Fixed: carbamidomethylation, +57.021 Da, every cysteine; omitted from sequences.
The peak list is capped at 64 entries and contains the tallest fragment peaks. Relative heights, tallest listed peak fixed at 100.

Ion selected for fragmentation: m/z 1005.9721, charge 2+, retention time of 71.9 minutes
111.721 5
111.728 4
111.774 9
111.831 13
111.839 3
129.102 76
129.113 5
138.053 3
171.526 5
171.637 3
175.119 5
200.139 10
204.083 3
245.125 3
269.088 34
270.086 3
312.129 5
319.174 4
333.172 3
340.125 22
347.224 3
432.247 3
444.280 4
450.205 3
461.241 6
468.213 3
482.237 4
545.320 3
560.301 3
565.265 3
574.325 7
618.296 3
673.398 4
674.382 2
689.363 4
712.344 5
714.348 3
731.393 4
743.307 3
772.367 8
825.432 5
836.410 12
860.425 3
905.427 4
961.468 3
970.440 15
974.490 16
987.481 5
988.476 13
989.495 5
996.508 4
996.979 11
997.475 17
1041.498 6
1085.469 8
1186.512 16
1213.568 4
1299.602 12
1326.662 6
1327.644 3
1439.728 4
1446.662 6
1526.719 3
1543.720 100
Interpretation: N[-17.0265]NGAKPFLTDCNTLYSGR
Chance of being right: 35%
Close rivals: NN[-17.0265]GAKPFLTDCNTLYSGR, 35%
Localization is not certain.
Annotated peaks (top candidate): 129.113 (imm. R) | 175.119 (y(1)) | 200.139 (internal AK) | 269.088 (b(3)) | 312.129 (a(4)) | 319.174 (y(3)) | 340.125 (b(4)) | 450.205 (b(5)-H2O) | 468.213 (b(5)) | 482.237 (y(4)) | 565.265 (b(6)) | 712.344 (b(7)) | 772.367 (y(13)²⁺) | 825.432 (b(8)) | 836.410 (y(14)²⁺) | 970.440 (y(8)) | 996.979 (prec-H2O²⁺) | 997.475 (prec-H2O²⁺ isotope) | 1041.498 (b(10)) | 1085.469 (y(9)) | 1186.512 (y(10)) | 1299.602 (y(11)) | 1446.662 (y(12)) | 1543.720 (y(13))

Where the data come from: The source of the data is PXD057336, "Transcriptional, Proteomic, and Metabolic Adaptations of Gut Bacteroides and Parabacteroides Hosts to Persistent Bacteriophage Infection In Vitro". Proteins were subjected to digestion with trypsin. Acquired on Orbitrap Exploris 480 with HCD.